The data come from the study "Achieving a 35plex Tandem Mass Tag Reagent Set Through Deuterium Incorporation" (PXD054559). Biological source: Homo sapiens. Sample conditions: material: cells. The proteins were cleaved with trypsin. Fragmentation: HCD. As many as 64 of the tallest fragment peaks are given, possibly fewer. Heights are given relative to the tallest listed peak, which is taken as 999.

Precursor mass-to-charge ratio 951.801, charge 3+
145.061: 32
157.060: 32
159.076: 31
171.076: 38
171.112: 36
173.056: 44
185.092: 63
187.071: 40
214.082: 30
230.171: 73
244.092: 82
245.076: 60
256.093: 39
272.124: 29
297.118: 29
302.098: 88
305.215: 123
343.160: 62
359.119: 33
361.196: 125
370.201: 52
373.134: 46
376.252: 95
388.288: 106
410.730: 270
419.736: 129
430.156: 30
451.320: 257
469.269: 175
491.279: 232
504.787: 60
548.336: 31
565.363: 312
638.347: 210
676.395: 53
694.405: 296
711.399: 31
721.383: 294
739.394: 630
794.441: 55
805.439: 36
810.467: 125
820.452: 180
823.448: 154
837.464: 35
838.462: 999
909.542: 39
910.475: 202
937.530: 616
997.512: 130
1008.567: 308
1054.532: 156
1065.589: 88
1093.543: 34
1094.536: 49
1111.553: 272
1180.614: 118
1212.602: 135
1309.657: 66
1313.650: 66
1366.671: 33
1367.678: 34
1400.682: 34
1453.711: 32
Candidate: [TMTpro]-ADFTVVAGDEGSSTTGGSSEENK[TMTpro], 0.99
Mods: a TMTpro tag on the N-terminus and a TMTpro tag on K23
Molecular formula: C106[13C]14H191N27[15N]4O48
Monoisotopic mass: 2852.3809 Da
Intensity explained: 84%
Backbone bonds with an ion: 22 of 22
Protein: DNA ligase 3 (LIG3, P49916)
Location: 836-858
Taxon: Homo sapiens
Measured neutral mass: 2852.381 Da
Stretches of unproven order: none
Labelled peaks: 145.061 is int GS, 159.076 is int TG, 171.112 is int VA, 173.056 is int GD, 187.071 is int EG, 244.092 is int EN, 245.076 is int DE, 302.098 is int GDE, 305.215 is cleaved tag, 343.160 is int VAGD, 359.119 is int GDEG, 373.134 is int EEN, 376.252 is b1, 451.320 is y1, 491.279 is b2, 548.336 is y2-17, 565.363 is y2, 638.347 is b3, 676.395 is y3-18, 694.405 is y3, 711.399 is a4, 721.383 is b4-18, 739.394 is b4, 805.439 is y4-18, 810.467 is a5, 820.452 is b5-18, 823.448 is y4, 838.462 is b5, 909.542 is a6, 910.475 is y5, 937.530 is b6, 997.512 is y6, 1008.567 is b7, 1054.532 is y7, 1065.589 is b8, 1093.543 is y8-18, 1094.536 is y8-17, 1111.553 is y8, 1180.614 is b9, 1212.602 is y9, 1309.657 is b10, 1313.650 is y10, 1366.671 is b11, 1367.678 is b11 iso1, 1400.682 is y11, 1453.711 is b12